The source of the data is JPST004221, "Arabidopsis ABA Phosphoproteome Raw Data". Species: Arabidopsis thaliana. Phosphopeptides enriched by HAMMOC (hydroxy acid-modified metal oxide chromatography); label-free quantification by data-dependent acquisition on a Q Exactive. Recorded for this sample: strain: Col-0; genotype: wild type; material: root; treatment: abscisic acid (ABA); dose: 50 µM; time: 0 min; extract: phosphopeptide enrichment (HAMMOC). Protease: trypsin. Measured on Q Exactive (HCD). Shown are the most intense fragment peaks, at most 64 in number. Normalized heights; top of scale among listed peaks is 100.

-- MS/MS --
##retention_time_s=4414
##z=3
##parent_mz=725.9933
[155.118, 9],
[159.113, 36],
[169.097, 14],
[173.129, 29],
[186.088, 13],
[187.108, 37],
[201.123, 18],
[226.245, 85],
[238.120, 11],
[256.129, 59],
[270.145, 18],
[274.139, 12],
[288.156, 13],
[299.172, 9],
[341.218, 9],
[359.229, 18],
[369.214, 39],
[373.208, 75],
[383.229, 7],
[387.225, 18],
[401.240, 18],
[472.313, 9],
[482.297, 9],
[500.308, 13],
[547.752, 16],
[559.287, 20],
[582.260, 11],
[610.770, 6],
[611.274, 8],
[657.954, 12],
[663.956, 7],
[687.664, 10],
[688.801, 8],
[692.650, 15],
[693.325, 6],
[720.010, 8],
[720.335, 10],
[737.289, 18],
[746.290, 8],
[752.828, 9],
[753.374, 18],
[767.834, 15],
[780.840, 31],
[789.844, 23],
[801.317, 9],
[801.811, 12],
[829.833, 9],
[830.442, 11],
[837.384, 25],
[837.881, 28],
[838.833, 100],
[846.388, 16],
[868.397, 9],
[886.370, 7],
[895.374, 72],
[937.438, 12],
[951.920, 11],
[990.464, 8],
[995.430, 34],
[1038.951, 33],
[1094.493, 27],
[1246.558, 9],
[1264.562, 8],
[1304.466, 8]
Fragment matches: {"a2": 159.11, "b2-H2O": 169.10, "internal SI-CO": 173.13, "internal GQ": 186.09, "b2": 187.11, "internal SI": 201.12, "b3-H2O": 256.13, "internal SSI-H2O": 270.15, "b3": 274.14, "internal SSI": 288.16, "internal LGQ": 299.17, "a4": 359.23, "b4-H2O": 369.21, "y3": 373.21, "b4": 387.23, "internal SSIL": 401.24, "a5": 472.31, "b5-H2O": 482.30, "b5": 500.31, "y9++": 547.75, "y4": 559.29, "y10-H3PO4++": 582.26, "y17+++": 663.96, "precursor-H3PO4+++": 693.33, "y12-H2O++": 737.29, "y12++": 746.29, "y6": 753.37, "y14-H3PO4++": 789.84, "y13-H2O++": 801.32, "y13-NH3++": 801.81, "y14-H2O++": 829.83, "y14++": 838.83, "y15-H3PO4++": 846.39, "y7": 868.40, "y15-H2O++": 886.37, "y15++": 895.37, "y16++": 951.92, "y17++": 995.43, "y18++": 1038.95, "y9": 1094.49, "y11-H3PO4": 1264.56}
Peptide candidates:
1. VSSILGQETS(+79.97)PEDGHWPEK [0.99]
Molecular formula: C91H139N24O36P
Theoretical neutral mass: 2174.9521 Da
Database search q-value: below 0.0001
Observed mass: 2174.958 Da